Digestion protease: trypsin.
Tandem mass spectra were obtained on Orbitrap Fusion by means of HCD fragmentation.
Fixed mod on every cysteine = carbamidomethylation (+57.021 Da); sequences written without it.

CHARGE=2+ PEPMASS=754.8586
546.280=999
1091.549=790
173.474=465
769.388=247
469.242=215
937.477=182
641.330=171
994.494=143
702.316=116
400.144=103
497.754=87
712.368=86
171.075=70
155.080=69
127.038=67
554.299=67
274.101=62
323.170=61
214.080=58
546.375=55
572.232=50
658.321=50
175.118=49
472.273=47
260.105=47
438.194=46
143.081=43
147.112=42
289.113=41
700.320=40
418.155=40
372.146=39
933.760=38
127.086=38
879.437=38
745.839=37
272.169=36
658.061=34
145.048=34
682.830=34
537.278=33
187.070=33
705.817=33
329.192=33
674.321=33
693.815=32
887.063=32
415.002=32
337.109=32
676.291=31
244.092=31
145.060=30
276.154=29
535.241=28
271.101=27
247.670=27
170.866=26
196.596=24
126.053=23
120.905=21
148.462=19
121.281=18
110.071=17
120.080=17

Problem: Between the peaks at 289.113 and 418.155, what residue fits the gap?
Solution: The gap comes to 129.042. The residue that fits is glutamate (E), residue mass 129.043.

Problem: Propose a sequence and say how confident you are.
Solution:
1) GSSGEPGPAGASGPAGPR - 0.99

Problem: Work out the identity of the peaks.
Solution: 175.118 [y1] | 272.169 [y2] | 329.192 [y3] | 554.299 [y6] | 641.330 [y7] | 712.368 [y8] | 769.388 [y9] | 937.477 [y11] | 469.242 [y11^2+] | 994.494 [y12] | 497.754 [y12^2+] | 1091.549 [y13] | 546.280 [y13^2+] | 682.830 [y16^2+] | 145.060 [b2] | 289.113 [b4] | 418.155 [b5] | 572.232 [b7] | 537.278 [y6-NH3] | 674.321 [y16-NH3^2+] | 214.080 [b3-H2O] | 271.101 [b4-H2O] | 400.144 [b5-H2O] | 745.839 [precursor-H2O^2+] | 127.086 [PG-CO internal] | 155.080 [PG internal] | 187.070 [GE internal] | 274.101 [SGE internal] | 323.170 [PGPA internal]

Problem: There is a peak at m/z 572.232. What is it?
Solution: The signal at m/z 572.232 is annotated b7: the first 7 residues (GSSGEPG), charge 1+.

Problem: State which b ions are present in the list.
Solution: b2, b4, b5 and b7.

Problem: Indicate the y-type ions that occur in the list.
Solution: y1, y2, y3, y6, y7, y8, y9, y11, y12, y13 and y16.